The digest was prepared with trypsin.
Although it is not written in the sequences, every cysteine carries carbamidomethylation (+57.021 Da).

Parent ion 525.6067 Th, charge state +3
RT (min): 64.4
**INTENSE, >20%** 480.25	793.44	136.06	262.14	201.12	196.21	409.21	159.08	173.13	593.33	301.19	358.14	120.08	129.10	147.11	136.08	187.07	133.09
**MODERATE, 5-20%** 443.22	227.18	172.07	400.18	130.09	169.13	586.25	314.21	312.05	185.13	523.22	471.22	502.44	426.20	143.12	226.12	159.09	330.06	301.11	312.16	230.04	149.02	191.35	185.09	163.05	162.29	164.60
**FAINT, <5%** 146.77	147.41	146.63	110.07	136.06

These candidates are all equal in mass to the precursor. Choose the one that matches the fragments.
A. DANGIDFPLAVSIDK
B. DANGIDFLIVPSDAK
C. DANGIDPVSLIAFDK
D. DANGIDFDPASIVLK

C

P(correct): 99%
Labelled peaks:
y1: 147.11
y2: 262.14
y3: 409.21
y4: 480.25
y5: 593.33
y7: 793.44
b2: 187.07
b3: 301.11
b4: 358.14
b5: 471.22
b6: 586.25
y1-H2O: 129.10
y1-NH3: 130.09
a2: 159.08
a5: 443.22
internal NG: 172.07
internal SL-CO: 173.13
internal IA: 185.13
internal SL: 201.12
internal LI: 227.18
internal DPV: 312.16
internal SLI: 314.21
internal NGID: 400.18
imm(F): 120.08